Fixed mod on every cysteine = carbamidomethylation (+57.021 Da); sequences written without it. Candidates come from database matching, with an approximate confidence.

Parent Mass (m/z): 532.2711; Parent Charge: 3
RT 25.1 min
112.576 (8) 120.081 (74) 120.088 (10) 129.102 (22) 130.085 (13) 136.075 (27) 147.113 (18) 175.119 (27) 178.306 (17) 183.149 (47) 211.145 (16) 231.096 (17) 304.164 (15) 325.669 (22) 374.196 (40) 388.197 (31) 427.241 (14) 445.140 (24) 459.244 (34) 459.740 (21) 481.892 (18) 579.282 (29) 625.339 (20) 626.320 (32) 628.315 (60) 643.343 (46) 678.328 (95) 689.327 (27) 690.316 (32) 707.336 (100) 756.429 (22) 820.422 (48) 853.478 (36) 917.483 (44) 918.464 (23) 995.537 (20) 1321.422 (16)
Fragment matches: [(147.113, "y1 +K"), (579.282, "y5"), (707.336, "y6 +Q"), (820.422, "y7 +I"), (917.483, "y8 +P"), (459.244, "y8^2"), (678.328, "b5"), (388.197, "b6^2 +P"), (129.102, "y1-H2O"), (130.085, "y1-NH3"), (643.343, "y6-CH4SO"), (689.327, "y6-H2O"), (690.316, "y6-NH3"), (756.429, "y7-CH4SO"), (853.478, "y8-CH4SO"), (427.241, "y8-CH4SO^2"), (183.149, "int. PI-CO"), (211.145, "int. PI"), (120.081, "imm F")]
Interpretation: CKELFPIQM(+15.99)EGVK
Match confidence: 0.90
Chemical formula: C70H115N17O21S2
Precursor mass error: +1.2 ppm
Explained intensity: 64%
Bond coverage: 5 of 12
Observed mass: 1593.791 Da
Order taken from the database: C1-F5, M9-V12

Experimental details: Taxonomy: Homo sapiens. Recorded for this sample: strain: HEK293T; material: cell lysate immunoprecipitate; genotype: Flag-DCLK1 overexpression; extract: co-immunoprecipitation. Proteins were subjected to digestion with trypsin. Instrument used: Q Exactive Plus. Fragmentation used: HCD.